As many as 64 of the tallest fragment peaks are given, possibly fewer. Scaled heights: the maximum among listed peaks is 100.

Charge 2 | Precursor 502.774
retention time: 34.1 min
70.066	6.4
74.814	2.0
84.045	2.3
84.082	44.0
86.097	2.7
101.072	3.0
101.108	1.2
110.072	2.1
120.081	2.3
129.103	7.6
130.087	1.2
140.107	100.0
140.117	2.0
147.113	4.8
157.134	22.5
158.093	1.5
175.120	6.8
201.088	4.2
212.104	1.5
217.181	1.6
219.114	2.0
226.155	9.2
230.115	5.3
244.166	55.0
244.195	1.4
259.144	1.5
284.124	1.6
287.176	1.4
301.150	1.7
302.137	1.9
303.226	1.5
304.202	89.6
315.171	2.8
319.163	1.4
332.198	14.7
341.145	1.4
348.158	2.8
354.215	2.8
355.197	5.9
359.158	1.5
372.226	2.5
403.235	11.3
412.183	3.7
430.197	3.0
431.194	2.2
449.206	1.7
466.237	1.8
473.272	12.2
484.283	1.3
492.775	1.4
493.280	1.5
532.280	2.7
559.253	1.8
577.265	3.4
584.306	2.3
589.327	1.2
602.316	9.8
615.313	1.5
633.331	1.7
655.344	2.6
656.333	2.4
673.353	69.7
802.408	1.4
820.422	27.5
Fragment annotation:
147.113,y1 +K
244.166,y2 +P
372.226,y3 +Q
473.272,y4 +T
602.316,y5 +E
673.353,y6 +A
820.422,y7 +F
332.198,b2 +K[Propionyl]F
403.235,b3 +A
532.280,b4 +E
633.331,b5 +T
129.103,y1-H2O
130.087,y1-NH3
226.155,y2-H2O
354.215,y3-H2O
355.197,y3-NH3
584.306,y5-H2O
655.344,y6-H2O
656.333,y6-NH3
802.408,y7-H2O
315.171,b2-NH3
615.313,b5-H2O
157.134,a1
304.202,a2
201.088,internal AE
212.104,internal TQ-H2O
219.114,internal FA
230.115,internal TQ
284.124,internal AET-H2O
302.137,internal AET
341.145,internal ETQ-H2O
348.158,internal FAE
359.158,internal ETQ
430.197,internal AETQ
449.206,internal FAET
70.066,imm(P)
84.045,imm(E-H2O)
84.082,imm(K-NH3)
101.072,imm(Q)
101.108,imm(K)
120.081,imm(F)
Hits:
* K[Propionyl]FAETQPK	90%
Explained intensity: 76%
Protein: Elongation factor 1-gamma (EEF1G, P26641)
Protein positions: 220-227

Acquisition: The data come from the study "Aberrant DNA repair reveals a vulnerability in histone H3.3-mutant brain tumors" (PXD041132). The sample was obtained from Homo sapiens. Recorded for this sample: strain: U2OS; material: cells (histone gel bands from total extract). Digestion was done with trypsin. Fragmentation by HCD; spectra measured on Q Exactive HF.